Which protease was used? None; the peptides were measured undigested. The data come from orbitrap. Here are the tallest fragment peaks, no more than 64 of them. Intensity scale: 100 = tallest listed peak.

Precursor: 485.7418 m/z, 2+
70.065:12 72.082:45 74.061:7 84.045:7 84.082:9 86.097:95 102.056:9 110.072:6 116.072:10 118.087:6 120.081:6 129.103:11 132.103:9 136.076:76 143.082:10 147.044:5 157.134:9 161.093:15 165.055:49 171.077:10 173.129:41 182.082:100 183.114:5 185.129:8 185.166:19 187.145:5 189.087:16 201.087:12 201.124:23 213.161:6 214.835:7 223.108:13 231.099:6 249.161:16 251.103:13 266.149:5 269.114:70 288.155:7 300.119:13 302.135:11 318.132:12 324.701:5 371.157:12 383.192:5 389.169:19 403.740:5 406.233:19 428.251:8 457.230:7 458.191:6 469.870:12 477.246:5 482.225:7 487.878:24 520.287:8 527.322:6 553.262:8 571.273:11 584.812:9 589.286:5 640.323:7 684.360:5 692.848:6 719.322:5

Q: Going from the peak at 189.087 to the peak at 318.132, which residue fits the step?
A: Spacing 129.045 -> glutamate (E), residue mass 129.043.

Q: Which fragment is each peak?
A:
182.082	y1
269.114	y2
189.087	b2
318.132	b3
389.169	b4
589.286	b6
251.103	y2-H2O
171.077	b2-H2O
300.119	b3-H2O
371.157	b4-H2O
571.273	b6-H2O
684.360	b7-H2O
161.093	a2
157.134	int AL-CO
173.129	int LS-CO
183.114	int LS-H2O
185.129	int AL
201.087	int EA
201.124	int LS
231.099	int TE
288.155	int SLS
302.135	int TEA
74.061	immonium T
84.045	immonium E-H2O
86.097	immonium L/I
102.056	immonium E
136.076	immonium Y

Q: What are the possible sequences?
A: STEALSLSY
Confidence: 0.99